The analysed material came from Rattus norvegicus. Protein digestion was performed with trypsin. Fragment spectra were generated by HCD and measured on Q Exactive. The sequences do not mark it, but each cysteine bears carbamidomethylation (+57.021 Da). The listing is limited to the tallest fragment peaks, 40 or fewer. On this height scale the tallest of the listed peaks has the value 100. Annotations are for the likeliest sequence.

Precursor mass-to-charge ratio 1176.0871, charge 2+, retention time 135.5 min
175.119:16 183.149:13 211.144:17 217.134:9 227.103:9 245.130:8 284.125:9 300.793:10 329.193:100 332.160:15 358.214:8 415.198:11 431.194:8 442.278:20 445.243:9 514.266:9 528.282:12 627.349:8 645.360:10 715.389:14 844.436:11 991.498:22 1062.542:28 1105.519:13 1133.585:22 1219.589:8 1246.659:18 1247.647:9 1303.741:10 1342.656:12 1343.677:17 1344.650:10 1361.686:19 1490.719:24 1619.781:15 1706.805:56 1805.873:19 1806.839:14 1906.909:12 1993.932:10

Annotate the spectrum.
y1 175.119
a2 183.149
b2 211.144
internal PF-CO 217.134
internal PF 245.130
y3 329.193
internal PFS 332.160
b3 358.214
y4 442.278
b4 445.243
b5-H2O 528.282
b6-H2O 627.349
b6 645.360
y6 715.389
y7 844.436
y8 991.498
y9 1062.542
b10 1105.519
y10 1133.585
y11 1246.659
b13-H2O 1342.656
y12-H2O 1343.677
y12-NH3 1344.650
y12 1361.686
y13 1490.719
y14 1619.781
y15 1706.805
y16 1805.873
y17 1906.909
y18 1993.932

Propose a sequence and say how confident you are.
LPFSTVSEEDLAAFECIIPGR, 0.99